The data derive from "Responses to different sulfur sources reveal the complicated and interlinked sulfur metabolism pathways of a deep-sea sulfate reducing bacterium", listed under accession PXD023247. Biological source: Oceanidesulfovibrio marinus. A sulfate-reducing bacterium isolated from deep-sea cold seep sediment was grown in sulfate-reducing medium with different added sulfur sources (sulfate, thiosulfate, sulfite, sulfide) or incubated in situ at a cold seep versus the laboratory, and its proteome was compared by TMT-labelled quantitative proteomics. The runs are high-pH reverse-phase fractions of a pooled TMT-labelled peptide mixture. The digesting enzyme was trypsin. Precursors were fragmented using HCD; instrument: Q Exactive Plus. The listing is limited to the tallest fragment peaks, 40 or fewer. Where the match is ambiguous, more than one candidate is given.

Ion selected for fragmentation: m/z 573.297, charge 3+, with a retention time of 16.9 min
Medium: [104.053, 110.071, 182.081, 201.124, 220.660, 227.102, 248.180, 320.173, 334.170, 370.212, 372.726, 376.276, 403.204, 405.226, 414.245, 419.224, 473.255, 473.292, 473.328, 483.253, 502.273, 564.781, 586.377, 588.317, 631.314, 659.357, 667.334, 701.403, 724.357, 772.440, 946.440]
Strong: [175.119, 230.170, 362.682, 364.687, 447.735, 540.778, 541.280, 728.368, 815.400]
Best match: LDK[TMT6plex]DAMSPEVNNR
Conf.: 0.99
Formula: C68[13C]4H121N20[15N]O25S; Share of listed intensity explained: 38%; Bonds covered: 9 of 12; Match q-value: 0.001; Residues whose order the peaks leave open: L1-K3
Ion assignments: 104.053: imm M, 175.119: y1, 201.124: a2, 230.170: whole tag, 364.687: y6^2+, 403.204: y3, 502.273: y4, 586.377: b3, 588.317: internal DK[TMT6plex]D, 631.314: y5, 659.357: internal DK[TMT6plex]DA, 701.403: b4, 728.368: y6, 772.440: b5, 815.400: y7, 946.440: y8